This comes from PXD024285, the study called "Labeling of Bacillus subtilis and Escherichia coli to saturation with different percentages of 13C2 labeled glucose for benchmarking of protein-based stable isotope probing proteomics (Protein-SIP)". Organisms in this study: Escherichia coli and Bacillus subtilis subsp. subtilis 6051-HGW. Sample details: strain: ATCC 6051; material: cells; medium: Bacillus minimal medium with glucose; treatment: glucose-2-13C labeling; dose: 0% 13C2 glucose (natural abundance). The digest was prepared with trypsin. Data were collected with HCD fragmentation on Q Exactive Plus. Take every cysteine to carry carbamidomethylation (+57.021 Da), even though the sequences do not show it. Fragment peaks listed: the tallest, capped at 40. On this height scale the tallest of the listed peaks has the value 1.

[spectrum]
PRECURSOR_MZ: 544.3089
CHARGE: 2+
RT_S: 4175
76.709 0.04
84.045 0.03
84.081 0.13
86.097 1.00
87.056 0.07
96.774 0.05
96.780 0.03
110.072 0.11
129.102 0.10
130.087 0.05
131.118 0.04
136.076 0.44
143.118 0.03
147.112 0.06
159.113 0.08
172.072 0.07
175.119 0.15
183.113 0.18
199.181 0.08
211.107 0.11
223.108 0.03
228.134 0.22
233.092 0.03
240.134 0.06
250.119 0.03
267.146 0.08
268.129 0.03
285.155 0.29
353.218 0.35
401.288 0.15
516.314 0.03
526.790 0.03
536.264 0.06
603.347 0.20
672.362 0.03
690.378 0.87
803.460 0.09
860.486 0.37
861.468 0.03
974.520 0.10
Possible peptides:
* LNGLSSDLIR [0.99]
Mods: none; Formula: C46H82N14O16; Monoisotopic mass: 1086.6033 Da; Error: -0.1 ppm; Taxon: Bacillus subtilis; Neutral mass: 1086.603 Da
Assigned peaks:
86.097,immonium L/I
87.056,immonium N
172.072,NG internal
175.119,y1
211.107,b2-NH3
228.134,b2
267.146,b3-H2O
268.129,b3-NH3
285.155,b3
401.288,y3
516.314,y4
603.347,y5
672.362,y6-H2O
690.378,y6
803.460,y7
860.486,y8
974.520,y9